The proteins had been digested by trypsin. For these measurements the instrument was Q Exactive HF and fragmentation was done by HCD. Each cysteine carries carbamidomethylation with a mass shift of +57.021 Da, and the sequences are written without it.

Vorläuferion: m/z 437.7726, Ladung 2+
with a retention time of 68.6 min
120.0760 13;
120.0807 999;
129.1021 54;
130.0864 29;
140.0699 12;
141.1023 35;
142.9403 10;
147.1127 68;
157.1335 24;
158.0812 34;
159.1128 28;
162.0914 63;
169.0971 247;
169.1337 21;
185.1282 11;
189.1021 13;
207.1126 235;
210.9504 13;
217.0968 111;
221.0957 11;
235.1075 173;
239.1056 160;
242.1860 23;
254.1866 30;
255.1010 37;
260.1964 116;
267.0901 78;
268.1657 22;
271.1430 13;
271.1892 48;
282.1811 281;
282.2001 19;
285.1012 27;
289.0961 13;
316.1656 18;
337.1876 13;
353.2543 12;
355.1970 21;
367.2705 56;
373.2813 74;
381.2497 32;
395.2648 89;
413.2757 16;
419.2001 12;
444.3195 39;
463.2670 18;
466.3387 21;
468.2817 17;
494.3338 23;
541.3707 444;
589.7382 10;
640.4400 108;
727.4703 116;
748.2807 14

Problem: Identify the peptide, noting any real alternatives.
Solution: FSVPAILK
Estimated probability: 99%

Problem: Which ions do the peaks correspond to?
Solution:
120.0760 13 [?];
120.0807 999 [imm F];
129.1021 54 [y1-H2O];
130.0864 29 [y1-NH3];
140.0699 12 [?];
141.1023 35 [internal PA-CO];
142.9403 10 [?];
147.1127 68 [y1];
157.1335 24 [internal AI-CO];
158.0812 34 [?];
159.1128 28 [?];
162.0914 63 [?];
169.0971 247 [internal PA];
169.1337 21 [?];
185.1282 11 [internal AI];
189.1021 13 [?];
207.1126 235 [a2];
210.9504 13 [?];
217.0968 111 [b2-H2O];
221.0957 11 [?];
235.1075 173 [b2];
239.1056 160 [?];
242.1860 23 [y2-H2O];
254.1866 30 [?];
255.1010 37 [?];
260.1964 116 [y2];
267.0901 78 [?];
268.1657 22 [internal VPA];
271.1430 13 [?];
271.1892 48 [y5++];
282.1811 281 [internal PAI];
282.2001 19 [?];
285.1012 27 [?];
289.0961 13 [?];
316.1656 18 [b3-H2O];
337.1876 13 [?];
353.2543 12 [?];
355.1970 21 [internal SVPA];
367.2705 56 [?];
373.2813 74 [y3];
381.2497 32 [internal VPAI];
395.2648 89 [internal PAIL];
413.2757 16 [?];
419.2001 12 [?];
444.3195 39 [y4];
463.2670 18 [?];
466.3387 21 [?];
468.2817 17 [?];
494.3338 23 [?];
541.3707 444 [y5];
589.7382 10 [?];
640.4400 108 [y6];
727.4703 116 [y7];
748.2807 14 [?]

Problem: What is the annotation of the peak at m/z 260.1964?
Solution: m/z 260.1964 = y2; the last 2 residues (LK), charge 1+.

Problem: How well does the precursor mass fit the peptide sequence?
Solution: Theoretical m/z 437.7735; mass error -2.0 ppm.

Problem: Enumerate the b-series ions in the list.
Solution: b2.

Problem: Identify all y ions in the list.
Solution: y1, y2, y3, y4, y5, y6 and y7.